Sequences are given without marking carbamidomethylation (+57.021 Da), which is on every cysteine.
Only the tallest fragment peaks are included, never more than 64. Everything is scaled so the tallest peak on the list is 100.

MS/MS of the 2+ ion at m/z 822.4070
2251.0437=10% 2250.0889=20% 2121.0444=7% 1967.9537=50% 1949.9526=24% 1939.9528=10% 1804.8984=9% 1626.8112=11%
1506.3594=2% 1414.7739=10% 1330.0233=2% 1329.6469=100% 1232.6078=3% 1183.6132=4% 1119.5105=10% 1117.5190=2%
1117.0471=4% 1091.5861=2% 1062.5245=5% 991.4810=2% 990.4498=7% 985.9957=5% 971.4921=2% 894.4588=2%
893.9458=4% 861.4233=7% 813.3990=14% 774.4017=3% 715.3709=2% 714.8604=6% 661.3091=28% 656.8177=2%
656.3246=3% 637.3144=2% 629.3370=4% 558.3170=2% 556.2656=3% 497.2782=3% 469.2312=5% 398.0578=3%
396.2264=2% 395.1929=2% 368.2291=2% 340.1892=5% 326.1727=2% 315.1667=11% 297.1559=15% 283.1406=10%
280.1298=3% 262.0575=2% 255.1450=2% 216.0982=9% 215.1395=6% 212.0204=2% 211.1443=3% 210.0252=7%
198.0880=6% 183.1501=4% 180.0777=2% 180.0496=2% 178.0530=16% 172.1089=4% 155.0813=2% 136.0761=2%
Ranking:
1. QSVPLEESLPTCQR	firm
Calculated mass: 1642.7985 Da; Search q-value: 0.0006; Source protein: DNA topoisomerase 3-beta-1 (TOP3B, O95985)
Ion assignments:
internal PL-CO	183.15
b2-H2O	198.09
internal PL	211.14
b2	216.10
b3-H2O	297.16
b3	315.17
internal PLE	340.19
b4-NH3	395.19
internal PLEE	469.23
internal PLEES	556.27
b6-NH3	637.31
y11-H2O²⁺	656.32
y11-NH3²⁺	656.82
y5	661.31
y12²⁺	714.86
precursor-H2O²⁺	813.40
y7	861.42
y9	1119.51
y11	1329.65

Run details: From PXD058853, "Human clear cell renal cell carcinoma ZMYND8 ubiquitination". The sample analysed here came from Homo sapiens. Sample details: strain: HEK293T; material: cell lysate immunoprecipitate; genotype: overexpression of tagged ZMYND8, ubiquitin and SPOP. The peptides come from proteins digested with trypsin. Spectra from LTQ Orbitrap Elite. Fragment m/z values are singly charged equivalents where a charge could be assigned, and as recorded otherwise.